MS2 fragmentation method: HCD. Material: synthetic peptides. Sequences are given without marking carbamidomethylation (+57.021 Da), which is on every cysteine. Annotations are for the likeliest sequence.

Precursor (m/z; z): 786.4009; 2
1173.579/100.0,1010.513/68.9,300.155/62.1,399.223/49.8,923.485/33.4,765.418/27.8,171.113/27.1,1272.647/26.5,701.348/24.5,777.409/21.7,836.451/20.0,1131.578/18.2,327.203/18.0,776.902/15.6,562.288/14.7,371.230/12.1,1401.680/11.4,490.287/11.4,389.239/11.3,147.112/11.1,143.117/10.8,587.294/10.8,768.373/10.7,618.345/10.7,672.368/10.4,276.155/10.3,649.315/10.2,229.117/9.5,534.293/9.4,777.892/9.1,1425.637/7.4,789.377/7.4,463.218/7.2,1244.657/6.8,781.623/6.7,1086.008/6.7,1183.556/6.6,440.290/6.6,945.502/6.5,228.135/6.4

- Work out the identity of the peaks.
  147.112 is y1, 276.155 is y2, 389.239 is y3, 490.287 is y4, 618.345 is y5, 765.418 is y6, 836.451 is y7, 923.485 is y8, 1010.513 is y9, 1173.579 is y10, 587.294 is y10++, 1272.647 is y11, 1401.680 is y12, 701.348 is y12++, 171.113 is b2, 300.155 is b3, 399.223 is b4, 562.288 is b5, 649.315 is b6, 1183.556 is b11, 371.230 is y3-H2O, 789.377 is b8-H2O, 143.117 is a2, 534.293 is a5, 777.892 is p-NH3++, 229.117 is int. VE

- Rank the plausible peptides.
  AVEVYSSAFQTLEK
Probability correct: 99%